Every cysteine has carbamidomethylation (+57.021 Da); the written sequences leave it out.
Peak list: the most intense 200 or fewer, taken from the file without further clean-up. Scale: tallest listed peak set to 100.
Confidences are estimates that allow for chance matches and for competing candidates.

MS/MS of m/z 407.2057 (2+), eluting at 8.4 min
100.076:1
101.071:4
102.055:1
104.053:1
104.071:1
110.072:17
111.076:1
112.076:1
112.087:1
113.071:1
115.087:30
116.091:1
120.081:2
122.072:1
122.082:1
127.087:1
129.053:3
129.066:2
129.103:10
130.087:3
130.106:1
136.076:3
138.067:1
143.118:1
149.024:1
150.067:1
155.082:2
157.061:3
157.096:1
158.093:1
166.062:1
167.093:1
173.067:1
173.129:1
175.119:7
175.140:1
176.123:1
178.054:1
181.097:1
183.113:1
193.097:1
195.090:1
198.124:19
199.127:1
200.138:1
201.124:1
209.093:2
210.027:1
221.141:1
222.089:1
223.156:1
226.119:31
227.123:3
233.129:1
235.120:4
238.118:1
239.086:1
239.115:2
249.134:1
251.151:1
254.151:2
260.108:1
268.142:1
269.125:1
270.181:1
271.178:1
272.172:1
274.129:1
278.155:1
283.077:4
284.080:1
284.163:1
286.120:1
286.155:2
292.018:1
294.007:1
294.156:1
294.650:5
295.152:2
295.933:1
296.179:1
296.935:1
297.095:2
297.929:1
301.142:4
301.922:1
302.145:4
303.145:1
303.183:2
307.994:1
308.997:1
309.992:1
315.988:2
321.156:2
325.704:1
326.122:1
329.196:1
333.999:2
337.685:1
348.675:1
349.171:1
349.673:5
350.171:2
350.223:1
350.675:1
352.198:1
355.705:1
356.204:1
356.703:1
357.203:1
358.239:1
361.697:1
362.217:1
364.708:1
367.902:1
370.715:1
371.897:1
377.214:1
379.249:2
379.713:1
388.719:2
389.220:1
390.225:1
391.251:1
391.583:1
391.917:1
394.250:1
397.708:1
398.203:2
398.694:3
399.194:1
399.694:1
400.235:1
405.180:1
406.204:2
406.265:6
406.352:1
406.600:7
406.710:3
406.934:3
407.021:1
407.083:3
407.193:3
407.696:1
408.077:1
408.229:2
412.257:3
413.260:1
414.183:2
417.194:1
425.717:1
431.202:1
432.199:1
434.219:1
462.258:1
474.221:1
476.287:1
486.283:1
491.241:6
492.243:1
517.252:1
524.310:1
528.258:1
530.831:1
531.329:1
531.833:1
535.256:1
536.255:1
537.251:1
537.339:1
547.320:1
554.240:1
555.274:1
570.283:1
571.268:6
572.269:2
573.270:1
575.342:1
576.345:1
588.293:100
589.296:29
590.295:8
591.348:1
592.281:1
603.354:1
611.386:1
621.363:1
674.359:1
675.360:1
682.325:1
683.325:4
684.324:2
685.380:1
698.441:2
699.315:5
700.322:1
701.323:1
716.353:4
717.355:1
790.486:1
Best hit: PQPGMQR (high, 99%)
PTMs: none
Formula: C33H56N12O10S
Bond coverage: 5 of 6
Neutral mass: 812.397 Da
Peptide ends: one end was not made by the enzyme
Ions assigned:
ion	m/z
y1	175.119
y3	434.219
y4	491.241
y5	588.293
y5²⁺	294.650
y6	716.353
b2	226.119
y1-NH3	158.093
y2-NH3	286.155
y3-NH3	417.194
y5-NH3	571.268
b2-NH3	209.093
a2	198.124
precursor-H2O²⁺	398.203
precursor-NH3²⁺	398.694
PG-CO internal	127.087
PG internal	155.082
MQ internal	260.108
PGM internal	286.120
QPGM internal	414.183
imm Q	101.071
imm M	104.053
imm R-NH3	112.087
y1 M+1	176.123
a2 M+1	199.127
b2 M+1	227.123
y5²⁺ M+1	295.152
precursor-NH3²⁺ M+1	399.194
precursor-NH3²⁺ M+2	399.694
y4 M+1	492.243
y5-NH3 M+1	572.269
y5-NH3 M+2	573.270
y5 M+1	589.296
y5 M+2	590.295
y6 M+1	717.355

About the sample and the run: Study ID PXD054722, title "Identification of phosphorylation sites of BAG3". Sample species: Homo sapiens. The study asks which BAG3 residues are phosphorylated by CaMKII, a kinase activated during proteasome inhibition. FLAG-tagged BAG3 was co-expressed in HEK293 cells with an empty Myc vector or with CaMKIIβ or CaMKIIδ (D-S) Myc constructs. BAG3 was then immunopurified and its phosphosites were mapped by LC-MS/MS. Recorded for this sample: strain: HEK293; material: cells; genotype: BAG3-FLAG + CaMKIIδ(D-S)-Myc overexpression; extract: anti-FLAG immunoprecipitate, BAG3 gel band, trypsin digest. Proteins were digested with trypsin. Precursors were fragmented using HCD; instrument: Q Exactive.